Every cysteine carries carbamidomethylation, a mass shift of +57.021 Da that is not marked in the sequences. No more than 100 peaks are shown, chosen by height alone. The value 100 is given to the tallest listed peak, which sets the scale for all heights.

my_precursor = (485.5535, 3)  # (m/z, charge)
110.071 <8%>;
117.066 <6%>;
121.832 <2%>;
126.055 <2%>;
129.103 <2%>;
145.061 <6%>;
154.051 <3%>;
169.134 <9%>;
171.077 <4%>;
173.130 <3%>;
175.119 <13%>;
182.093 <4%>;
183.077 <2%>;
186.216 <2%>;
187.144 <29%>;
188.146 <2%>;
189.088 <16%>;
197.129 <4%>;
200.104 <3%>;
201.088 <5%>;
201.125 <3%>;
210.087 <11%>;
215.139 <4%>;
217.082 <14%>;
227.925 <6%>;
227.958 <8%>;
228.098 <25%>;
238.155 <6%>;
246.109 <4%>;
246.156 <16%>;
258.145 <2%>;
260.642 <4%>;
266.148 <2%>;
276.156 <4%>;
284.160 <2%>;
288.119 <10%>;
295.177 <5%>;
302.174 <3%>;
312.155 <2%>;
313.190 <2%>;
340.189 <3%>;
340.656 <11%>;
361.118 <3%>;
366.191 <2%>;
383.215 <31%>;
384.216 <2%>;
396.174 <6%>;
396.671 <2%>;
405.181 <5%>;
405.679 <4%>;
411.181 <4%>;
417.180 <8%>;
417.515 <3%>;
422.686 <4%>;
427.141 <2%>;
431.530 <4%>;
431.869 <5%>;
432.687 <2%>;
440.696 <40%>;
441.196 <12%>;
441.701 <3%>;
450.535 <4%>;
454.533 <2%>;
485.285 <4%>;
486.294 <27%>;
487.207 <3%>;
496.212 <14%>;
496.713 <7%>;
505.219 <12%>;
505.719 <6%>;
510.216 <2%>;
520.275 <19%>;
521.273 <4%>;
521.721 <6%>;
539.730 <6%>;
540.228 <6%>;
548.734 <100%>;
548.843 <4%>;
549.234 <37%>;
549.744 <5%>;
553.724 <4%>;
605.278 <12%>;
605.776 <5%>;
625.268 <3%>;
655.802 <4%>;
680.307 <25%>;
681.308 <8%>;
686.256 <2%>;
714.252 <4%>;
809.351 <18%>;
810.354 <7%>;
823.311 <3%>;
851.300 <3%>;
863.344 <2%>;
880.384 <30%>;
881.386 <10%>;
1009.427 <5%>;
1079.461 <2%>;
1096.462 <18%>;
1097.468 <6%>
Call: GSTISEAECHHAR, probability 99%
Monoisotopic mass: 1453.6368 Da | From protein: PHD finger protein 24 (Phf24, Q80TL4) | Protein positions: 308-320 | Organism: Mus musculus | Neutral mass: 1453.639 Da | Residues the ladder does not order: G1-S2
Peaks accounted for: {"110.071": "imm H", "117.066": "a2", "145.061": "b2", "171.077": "int ST-H2O", "173.130": "int IS-CO", "175.119": "y1", "183.077": "int EA-H2O", "187.144": "int TI-CO", "188.146": "int TI-CO iso1", "189.088": "int ST", "197.129": "int TI-H2O", "201.088": "int EA", "201.125": "int IS", "215.139": "int TI", "217.082": "int SE", "228.098": "b3-H2O", "246.109": "b3", "246.156": "y2", "260.642": "y4 2+", "284.160": "int STI-H2O", "288.119": "int SEA", "302.174": "int STI", "340.656": "y5 2+", "361.118": "int AEC", "366.191": "y3-NH3", "383.215": "y3", "384.216": "y3 iso1", "396.174": "y6-H2O 2+", "405.181": "y6 2+", "405.679": "y6 2+ iso1", "427.141": "int ECH", "440.696": "y7 2+", "441.196": "y7 2+ iso1", "441.701": "y7 2+ iso2", "496.212": "y8-H2O 2+", "496.713": "y8-H2O 2+ iso1", "505.219": "y8 2+", "505.719": "y8 2+ iso1", "520.275": "y4", "521.273": "y4 iso1", "539.730": "y9-H2O 2+", "540.228": "y9-H2O 2+ iso1", "548.734": "y9 2+", "549.234": "y9 2+ iso1", "605.278": "y10 2+", "605.776": "y10 2+ iso1", "655.802": "y11 2+", "680.307": "y5", "681.308": "y5 iso1", "809.351": "y6", "810.354": "y6 iso1", "880.384": "y7", "881.386": "y7 iso1", "1009.427": "y8", "1096.462": "y9", "1097.468": "y9 iso1"}

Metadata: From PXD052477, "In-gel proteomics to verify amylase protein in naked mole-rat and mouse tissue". The study covers Mus musculus and Heterocephalus glaber. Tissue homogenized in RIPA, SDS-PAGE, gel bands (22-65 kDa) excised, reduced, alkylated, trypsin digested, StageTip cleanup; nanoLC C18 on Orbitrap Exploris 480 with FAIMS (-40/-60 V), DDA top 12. Conditions of this sample: extract: in-gel tryptic digest. enzyme=trypsin. Run on Orbitrap Exploris 480, fragmented with HCD.